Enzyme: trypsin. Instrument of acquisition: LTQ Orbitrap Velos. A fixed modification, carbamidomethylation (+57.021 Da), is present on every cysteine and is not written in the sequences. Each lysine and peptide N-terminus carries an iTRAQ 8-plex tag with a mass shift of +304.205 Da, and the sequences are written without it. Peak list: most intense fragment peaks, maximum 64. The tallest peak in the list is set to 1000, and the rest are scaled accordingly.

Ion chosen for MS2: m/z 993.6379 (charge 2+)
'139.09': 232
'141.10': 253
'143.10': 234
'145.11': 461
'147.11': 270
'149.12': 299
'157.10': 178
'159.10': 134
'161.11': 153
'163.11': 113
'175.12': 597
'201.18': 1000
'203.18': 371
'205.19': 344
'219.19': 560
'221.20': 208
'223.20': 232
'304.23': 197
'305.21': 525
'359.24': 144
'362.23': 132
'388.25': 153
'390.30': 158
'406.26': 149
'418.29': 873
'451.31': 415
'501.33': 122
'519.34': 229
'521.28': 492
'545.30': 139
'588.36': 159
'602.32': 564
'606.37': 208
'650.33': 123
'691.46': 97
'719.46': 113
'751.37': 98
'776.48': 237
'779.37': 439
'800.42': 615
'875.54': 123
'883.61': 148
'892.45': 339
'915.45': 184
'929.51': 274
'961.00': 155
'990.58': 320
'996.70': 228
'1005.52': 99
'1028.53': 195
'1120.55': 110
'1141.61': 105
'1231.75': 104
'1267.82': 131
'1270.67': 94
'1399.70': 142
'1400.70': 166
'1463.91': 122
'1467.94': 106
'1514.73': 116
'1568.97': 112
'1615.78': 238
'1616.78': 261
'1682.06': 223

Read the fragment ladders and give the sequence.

The precursor has m/z 993.6379 and charge 2+, which gives a neutral mass of 1985.261 Da.

Start at 19.018 (water plus a proton) and follow the y series from the C-terminus:
y1 451.31: +432.29 = K(+304.21)
y2 883.61: +432.30 = K(+304.21)
y3 996.70: +113.09 = L/I
y? 1267.82: +271.12 = a gap consistent with D + R
y? 1467.94: +200.12 = a gap consistent with L/I + S, or T + V
Remaining mass between the last y ion and MH+: 518.33 = a gap consistent with L/I + T, after taking off the terminal +304.21

Beginning at a proton (1.007), read the b ions from the N-terminus:
b1 418.29: +417.28 = L/I with the terminal +304.21
b2 519.34: +101.05 = T
b3 606.37: +87.03 = S
b4 719.46: +113.09 = L/I
b5 776.48: +57.02 = G
b6 875.54: +99.06 = V
b7 990.58: +115.04 = D
Gap between the last b ion and the whole peptide (MH+, less water): 977.68 = a gap (residues unknown)

The peptide assignment is LTSLGVDLKK, for which the calculated mass is 1985.265 Da. Note that the steps do not separate L from I.

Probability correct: 0.99
Peak labels: 418.29 is b1, 305.21 is tag ion, 451.31 is y1, 990.58 is b7, 776.48 is b5, 519.34 is b2, 996.70 is y3, 606.37 is b3, 588.36 is b3-H2O, 390.30 is a1, 883.61 is y2, 1267.82 is y6, 875.54 is b6, 501.33 is b2-H2O, 719.46 is b4, 1568.97 is y9, 1467.94 is y8, 691.46 is a4